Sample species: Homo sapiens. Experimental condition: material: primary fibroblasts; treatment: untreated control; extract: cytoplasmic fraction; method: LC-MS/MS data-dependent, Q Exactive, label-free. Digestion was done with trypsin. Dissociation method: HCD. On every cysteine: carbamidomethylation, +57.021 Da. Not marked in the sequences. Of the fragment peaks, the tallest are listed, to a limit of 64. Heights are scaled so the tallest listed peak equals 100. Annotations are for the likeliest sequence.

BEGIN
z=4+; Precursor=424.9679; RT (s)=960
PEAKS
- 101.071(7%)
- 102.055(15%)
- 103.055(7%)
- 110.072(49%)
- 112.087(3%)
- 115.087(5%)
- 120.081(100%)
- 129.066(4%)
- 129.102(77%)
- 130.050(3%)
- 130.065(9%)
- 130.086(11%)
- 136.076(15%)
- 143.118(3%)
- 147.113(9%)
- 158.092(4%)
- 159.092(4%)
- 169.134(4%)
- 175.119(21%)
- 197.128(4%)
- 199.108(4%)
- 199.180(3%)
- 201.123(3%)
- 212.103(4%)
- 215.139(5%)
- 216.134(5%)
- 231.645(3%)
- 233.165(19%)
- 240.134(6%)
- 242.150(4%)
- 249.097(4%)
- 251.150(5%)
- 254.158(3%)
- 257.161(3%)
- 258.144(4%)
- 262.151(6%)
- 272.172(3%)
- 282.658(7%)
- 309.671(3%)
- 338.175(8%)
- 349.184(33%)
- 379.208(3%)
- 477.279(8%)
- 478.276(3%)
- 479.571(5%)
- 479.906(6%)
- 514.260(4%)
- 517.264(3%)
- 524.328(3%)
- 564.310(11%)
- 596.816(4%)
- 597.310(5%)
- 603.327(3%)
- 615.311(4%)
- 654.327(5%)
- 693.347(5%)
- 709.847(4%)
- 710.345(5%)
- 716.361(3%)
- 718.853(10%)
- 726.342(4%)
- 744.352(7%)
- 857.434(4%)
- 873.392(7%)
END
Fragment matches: y1 = 175.12 | y2 = 262.15 | y3 = 349.18 | y4 = 477.28 | y5 = 564.31 | y5^2 = 282.66 | y6 = 693.35 | y10^2 = 596.82 | y11^2 = 654.33 | y12^2 = 718.85 | y12^3 = 479.57 | y13^3 = 517.26 | y1-17 = 158.09 | y6-18^2 = 338.18 | y12-17^2 = 710.35 | b12-17^2 = 709.85 | a2 = 233.17 | int. IT-18 = 197.13 | int. IT = 215.14 | int. SK = 216.13 | int. IEDR = 514.26 | imm E = 102.06 | imm R-17 = 112.09 | imm F = 120.08 | y12^3 13C = 479.91
First choice: FIEDRITEESKSSR (confident)
Mods: none
Formula: C71H117N21O27
Mass error: -0.2 ppm
Intensity explained: 50%
From protein: N-alpha-acetyltransferase 25, NatB auxiliary subunit (NAA25, Q14CX7)
Position in protein: 305-318
Organism: Homo sapiens
Neutral mass: 1695.842 Da
Residues the ladder does not order: R5-E8